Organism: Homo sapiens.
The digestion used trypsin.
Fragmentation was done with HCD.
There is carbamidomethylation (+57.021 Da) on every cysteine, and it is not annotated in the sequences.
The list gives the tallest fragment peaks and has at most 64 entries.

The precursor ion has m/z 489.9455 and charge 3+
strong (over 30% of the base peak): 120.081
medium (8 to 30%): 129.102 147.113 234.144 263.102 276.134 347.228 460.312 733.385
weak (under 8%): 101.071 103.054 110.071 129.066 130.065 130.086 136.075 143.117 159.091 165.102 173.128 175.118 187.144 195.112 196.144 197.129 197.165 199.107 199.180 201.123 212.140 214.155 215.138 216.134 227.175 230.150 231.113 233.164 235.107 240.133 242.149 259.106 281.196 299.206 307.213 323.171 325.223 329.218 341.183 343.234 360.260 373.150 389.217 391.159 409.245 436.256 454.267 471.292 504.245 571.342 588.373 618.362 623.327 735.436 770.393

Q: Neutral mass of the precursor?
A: Applying (m/z − 1.00728) × 3 yields 1466.815 Da.

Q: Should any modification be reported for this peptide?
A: No.

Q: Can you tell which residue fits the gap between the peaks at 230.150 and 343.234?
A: Difference 113.084, in line with leucine or isoleucine (L/I) (residue mass 113.084).

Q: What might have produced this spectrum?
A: KTIQFDFQILSK
Confidence: firm

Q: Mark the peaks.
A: imm Q = 101.071, imm F = 120.081, y1-H2O = 129.102, y1-NH3 = 130.086, y1 = 147.113, int(LS-CO) = 173.128, int(TI-CO) = 187.144, int(TI-H2O) = 197.129, int(IL-CO) = 199.180, int(LS) = 201.123, b2-H2O = 212.140, int(IQ-CO) = 214.155, int(TI) = 215.138, y2-H2O = 216.134, int(IL) = 227.175, b2 = 230.150, y2 = 234.144, int(FD-CO) = 235.107, int(IQ) = 242.149, int(FD) = 263.102, int(QF) = 276.134, b3-H2O = 325.223, y3-H2O = 329.218, b3 = 343.234, y3 = 347.228, int(IQF) = 389.217, int(QFD) = 391.159, b4-NH3 = 454.267, y4 = 460.312, b4 = 471.292, int(IQFD) = 504.245, y5-NH3 = 571.342, y5 = 588.373, b5 = 618.362, b6 = 733.385, y6 = 735.436